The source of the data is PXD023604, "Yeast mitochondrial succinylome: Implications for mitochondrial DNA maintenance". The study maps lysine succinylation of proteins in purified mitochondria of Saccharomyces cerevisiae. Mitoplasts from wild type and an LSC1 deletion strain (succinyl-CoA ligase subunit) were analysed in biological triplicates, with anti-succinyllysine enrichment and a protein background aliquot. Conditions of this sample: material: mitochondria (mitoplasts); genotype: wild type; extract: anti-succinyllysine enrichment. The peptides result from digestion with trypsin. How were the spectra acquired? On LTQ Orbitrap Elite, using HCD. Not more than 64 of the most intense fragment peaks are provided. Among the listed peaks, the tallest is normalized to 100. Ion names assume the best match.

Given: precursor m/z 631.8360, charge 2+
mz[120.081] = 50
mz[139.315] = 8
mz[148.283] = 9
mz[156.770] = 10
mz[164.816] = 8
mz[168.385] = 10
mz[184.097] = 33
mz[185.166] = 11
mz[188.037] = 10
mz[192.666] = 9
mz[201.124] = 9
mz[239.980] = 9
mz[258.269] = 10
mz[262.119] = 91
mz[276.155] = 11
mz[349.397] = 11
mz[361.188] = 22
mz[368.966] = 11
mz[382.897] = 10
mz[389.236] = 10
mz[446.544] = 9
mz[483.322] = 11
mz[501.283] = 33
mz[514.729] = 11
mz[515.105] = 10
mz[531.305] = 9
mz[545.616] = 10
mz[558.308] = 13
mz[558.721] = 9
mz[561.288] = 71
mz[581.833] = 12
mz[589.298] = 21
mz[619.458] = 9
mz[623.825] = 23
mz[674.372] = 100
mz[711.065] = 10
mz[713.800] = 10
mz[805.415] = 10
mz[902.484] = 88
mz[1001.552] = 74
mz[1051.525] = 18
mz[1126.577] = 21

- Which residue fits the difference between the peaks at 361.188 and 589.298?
  The spacing comes out at 228.110. That corresponds to lysine (K) with succinylation, residue mass 228.111.

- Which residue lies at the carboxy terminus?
  Lysine, K.

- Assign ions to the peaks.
  y2 +EK 276.155; y3 +I 389.236; y5 +GD 561.288; y6 +I 674.372; y7 +K[Succinyl] 902.484; y8 +V 1001.552; y8++ 501.283; b2 +FN 262.119; b3 +V 361.188; b4 +K[Succinyl] 589.298; immonium F 120.081

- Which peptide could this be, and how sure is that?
  FNVK[Succinyl]IGDIEK (prob. 0.99)

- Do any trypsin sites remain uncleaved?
  Missed sites: 0.